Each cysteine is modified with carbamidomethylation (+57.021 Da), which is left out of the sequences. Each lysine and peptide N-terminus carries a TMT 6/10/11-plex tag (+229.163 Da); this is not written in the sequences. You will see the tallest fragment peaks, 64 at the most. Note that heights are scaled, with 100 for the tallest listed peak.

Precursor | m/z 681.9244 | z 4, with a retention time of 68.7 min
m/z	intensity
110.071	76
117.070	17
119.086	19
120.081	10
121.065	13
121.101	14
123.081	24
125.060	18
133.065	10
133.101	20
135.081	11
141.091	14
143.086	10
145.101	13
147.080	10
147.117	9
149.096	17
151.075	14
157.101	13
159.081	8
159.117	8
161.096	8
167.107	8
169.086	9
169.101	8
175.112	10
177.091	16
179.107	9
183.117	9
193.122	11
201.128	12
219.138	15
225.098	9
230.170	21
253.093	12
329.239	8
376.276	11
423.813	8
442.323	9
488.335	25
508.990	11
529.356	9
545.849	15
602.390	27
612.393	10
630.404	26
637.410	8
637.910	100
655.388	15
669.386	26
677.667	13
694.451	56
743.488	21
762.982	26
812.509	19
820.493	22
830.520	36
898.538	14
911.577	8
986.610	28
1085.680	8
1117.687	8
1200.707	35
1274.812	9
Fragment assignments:
376.28: y1
423.81: y3++
488.34: y4++
545.85: y5++
602.39: y6++
1274.81: y7
637.91: y7++
694.45: y8++
762.98: y9++
508.99: y9+++
820.49: y10++
898.54: y12++
329.24: b1
442.32: b2
529.36: b3
630.40: b4
743.49: b5
830.52: b6
986.61: b8
1085.68: b9
1200.71: b10
669.39: b11++
612.39: b4-H2O
812.51: b6-H2O
911.58: b7-H2O
677.67: precursor-NH3++++
225.10: int. DH-CO
253.09: int. DH
110.07: imm H
230.17: tag ion
Putative peptide: VISTLSVGVDHLALDEIKK (confidence 99%)
Monoisotopic mass: 2723.6406 Da
Error: +10.2 ppm
Bonds covered: 17 of 18
Protein: Glyoxylate reductase/hydroxypyruvate reductase (Grhpr, Q91Z53)
Taxon: Mus musculus
Neutral mass: 2723.668 Da
Stretches of unproven order: I17-K18

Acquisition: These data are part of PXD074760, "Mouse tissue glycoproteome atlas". organism=Mus musculus. The sample: strain: C57BL/6N; material: small intestine; extract: glycopeptide enriched (ZIC-HILIC); sex: 5 male and 5 female mice plus pooled reference in one TMT set. The digestion used trypsin. MS2 spectra: HCD, acquired on Orbitrap Exploris 240.